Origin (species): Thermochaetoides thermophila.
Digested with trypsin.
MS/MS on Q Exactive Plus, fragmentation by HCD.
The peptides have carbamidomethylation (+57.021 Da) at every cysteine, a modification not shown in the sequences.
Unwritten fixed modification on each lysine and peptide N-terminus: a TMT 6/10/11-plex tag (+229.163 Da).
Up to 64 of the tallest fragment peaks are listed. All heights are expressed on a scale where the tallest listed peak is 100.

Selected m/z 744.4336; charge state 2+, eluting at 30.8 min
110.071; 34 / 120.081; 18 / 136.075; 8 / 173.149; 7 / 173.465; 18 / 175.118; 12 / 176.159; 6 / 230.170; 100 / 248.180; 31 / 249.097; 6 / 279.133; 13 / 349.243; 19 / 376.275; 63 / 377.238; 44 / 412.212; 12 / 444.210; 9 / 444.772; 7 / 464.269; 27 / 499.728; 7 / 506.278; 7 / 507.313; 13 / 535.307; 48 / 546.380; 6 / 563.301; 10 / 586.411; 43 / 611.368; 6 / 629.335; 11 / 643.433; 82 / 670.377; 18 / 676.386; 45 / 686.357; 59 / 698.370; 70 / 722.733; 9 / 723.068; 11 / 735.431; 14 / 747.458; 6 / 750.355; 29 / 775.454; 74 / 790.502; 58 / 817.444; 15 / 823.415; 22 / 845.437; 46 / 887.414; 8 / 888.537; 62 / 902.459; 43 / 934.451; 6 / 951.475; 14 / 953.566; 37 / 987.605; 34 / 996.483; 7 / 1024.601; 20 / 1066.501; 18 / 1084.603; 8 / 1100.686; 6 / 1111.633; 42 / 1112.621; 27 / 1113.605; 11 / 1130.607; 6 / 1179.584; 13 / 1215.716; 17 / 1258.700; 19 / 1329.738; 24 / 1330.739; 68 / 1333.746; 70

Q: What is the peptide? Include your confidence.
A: FSAYFGPLK
Probability: 0.99

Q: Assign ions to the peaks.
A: Imm-F 120.081 | Imm-Y 136.075 | whole tag 230.170 | a1 349.243 | y1 376.275 | b1 377.238 | b2 464.269 | a3 507.313 | b3 535.307 | y3 586.411 | y4 643.433 | a4 670.377 | b4 698.370 | precursor-H2O++ 735.431 | y5 790.502 | a5 817.444 | b5 845.437 | b6 902.459 | y6 953.566 | y7 1024.601 | y8 1111.633

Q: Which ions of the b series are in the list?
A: b1, b2, b3, b4, b5 and b6.